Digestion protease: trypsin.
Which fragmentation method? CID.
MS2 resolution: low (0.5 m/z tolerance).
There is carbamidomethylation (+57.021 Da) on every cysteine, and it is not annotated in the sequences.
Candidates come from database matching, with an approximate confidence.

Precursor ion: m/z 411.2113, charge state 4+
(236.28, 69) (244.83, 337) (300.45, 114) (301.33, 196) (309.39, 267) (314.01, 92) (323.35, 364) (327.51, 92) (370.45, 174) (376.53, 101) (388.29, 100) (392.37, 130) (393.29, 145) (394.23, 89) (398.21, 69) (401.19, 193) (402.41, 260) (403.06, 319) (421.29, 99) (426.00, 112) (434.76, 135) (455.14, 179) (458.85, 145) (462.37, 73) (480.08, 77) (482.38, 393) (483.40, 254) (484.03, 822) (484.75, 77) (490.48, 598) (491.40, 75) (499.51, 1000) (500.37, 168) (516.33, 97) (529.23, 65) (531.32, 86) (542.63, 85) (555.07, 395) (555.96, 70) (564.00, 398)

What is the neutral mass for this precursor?
The neutral mass is 1640.816 Da, from (m/z − 1.00728) × 4.

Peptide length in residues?
The peptide is 13 residues long.

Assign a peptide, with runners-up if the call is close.
CKQVEEELTHLQK
How sure: 0.99
Could also be: none in contention

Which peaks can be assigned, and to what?
b5++ = 323.35, y3 = 388.29, y7++ = 434.76, y8++ or b12+++ = 499.51, b4 = 516.33, y9++ = 564.00

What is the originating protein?
Isoform 2 of Tropomyosin alpha-4 chain (TPM4, P67936-2), residues 36 to 48.